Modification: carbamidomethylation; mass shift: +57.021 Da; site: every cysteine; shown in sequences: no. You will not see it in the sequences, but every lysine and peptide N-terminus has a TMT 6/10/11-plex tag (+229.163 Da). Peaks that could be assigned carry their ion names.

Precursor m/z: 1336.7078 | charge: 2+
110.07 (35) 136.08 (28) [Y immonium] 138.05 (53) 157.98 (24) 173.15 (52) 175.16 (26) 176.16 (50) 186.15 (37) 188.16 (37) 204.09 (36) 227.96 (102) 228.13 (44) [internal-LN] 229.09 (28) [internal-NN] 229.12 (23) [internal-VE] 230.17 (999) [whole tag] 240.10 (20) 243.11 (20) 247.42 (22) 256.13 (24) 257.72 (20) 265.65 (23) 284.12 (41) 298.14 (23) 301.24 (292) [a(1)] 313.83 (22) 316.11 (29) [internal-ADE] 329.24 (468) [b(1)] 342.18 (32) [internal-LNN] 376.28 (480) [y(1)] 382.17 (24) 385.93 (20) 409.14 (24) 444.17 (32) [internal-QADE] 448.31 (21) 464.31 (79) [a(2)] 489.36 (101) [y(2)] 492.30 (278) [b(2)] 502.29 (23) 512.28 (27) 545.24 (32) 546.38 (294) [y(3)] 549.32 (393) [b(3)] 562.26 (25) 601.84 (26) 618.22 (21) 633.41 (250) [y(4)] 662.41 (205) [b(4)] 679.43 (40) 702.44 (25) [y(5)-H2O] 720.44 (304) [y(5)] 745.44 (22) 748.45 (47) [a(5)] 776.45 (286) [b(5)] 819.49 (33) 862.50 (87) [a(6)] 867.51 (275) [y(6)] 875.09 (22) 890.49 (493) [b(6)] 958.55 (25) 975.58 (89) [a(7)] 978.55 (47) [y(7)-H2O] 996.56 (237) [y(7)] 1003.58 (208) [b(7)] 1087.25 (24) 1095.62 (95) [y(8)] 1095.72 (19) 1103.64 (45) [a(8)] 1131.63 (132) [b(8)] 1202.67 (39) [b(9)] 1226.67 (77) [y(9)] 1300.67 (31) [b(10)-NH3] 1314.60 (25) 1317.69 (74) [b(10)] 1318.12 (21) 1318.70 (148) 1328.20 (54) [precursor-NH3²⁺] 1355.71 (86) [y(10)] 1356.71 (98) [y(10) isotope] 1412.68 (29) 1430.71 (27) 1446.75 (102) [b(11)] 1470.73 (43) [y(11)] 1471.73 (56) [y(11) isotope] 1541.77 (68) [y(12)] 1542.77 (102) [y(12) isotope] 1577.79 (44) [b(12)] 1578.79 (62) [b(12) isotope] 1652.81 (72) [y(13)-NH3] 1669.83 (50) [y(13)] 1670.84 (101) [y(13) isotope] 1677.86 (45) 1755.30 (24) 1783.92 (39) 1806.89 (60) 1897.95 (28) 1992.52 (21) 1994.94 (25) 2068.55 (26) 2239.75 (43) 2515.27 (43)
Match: VYGLNNIQADEMVEFSSGLK, probability 99%
Mods: only the fixed ones
Monoisotopic mass: 2671.3933 Da
Error: +2.9 ppm
Explained intensity: 82%
Backbone bonds with an ion: 19 of 19
Protein's organism: Drosophila melanogaster
Observed mass: 2671.401 Da

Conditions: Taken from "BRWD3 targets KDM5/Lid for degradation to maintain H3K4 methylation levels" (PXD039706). Sample from Drosophila melanogaster. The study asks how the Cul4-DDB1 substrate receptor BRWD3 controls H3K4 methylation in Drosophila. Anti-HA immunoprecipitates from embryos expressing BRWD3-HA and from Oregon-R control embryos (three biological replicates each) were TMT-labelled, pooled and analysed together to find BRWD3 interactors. Recorded for this sample: material: embryos; time: 18-24 h after egg laying; extract: anti-HA immunoprecipitation; mixed conditions: BRWD3-HA IP and Oregon-R control IP, 3 replicates each. Peptides were generated by digestion with trypsin. The instrument in this experiment was Orbitrap Fusion; ions were fragmented by HCD.